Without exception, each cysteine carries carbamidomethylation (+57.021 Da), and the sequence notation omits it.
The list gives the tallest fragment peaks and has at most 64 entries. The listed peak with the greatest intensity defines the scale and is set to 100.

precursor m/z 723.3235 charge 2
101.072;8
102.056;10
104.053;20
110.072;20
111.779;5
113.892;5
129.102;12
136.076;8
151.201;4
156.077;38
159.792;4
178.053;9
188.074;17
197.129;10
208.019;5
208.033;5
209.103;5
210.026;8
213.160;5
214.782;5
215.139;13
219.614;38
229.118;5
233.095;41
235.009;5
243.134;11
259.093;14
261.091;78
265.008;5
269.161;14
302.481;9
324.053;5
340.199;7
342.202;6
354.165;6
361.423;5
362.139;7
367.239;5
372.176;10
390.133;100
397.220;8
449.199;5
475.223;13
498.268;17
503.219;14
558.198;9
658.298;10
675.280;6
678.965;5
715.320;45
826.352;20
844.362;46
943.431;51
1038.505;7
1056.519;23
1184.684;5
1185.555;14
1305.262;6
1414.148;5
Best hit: MEEIVEGCTGALH (secure, 99%)
Mods: only the fixed ones
Precursor error: -0.1 ppm
Explained intensity: 75%
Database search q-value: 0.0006
Observed mass: 1444.632 Da
Marked peaks: 102.056 = E immonium, 104.053 = M immonium, 110.072 = H immonium, 156.077 = y_1, 213.160 = int(IV), 215.139 = int(EI-28), 229.118 = int(VE), 233.095 = a_2, 243.134 = int(EI), 259.093 = int(EE), 261.091 = b_2, 269.161 = y_2, 340.199 = y_3, 342.202 = int(EIV), 354.165 = int(EEI-18), 362.139 = a_3, 372.176 = int(EEI), 390.133 = b_3, 397.220 = y_4, 475.223 = a_4, 498.268 = y_5, 503.219 = b_4, 658.298 = y_6, 715.320 = y_7, 826.352 = y_8-18, 844.362 = y_8, 943.431 = y_9, 1038.505 = y_10-18, 1056.519 = y_10, 1185.555 = y_11

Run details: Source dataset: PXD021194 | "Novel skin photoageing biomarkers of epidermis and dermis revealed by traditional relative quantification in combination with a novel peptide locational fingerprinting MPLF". The biological material was derived from Homo sapiens. Recorded for this sample: material: skin epidermis. Cleavage enzyme: trypsin. Mass spectrometer: Q Exactive. Fragmentation method: HCD.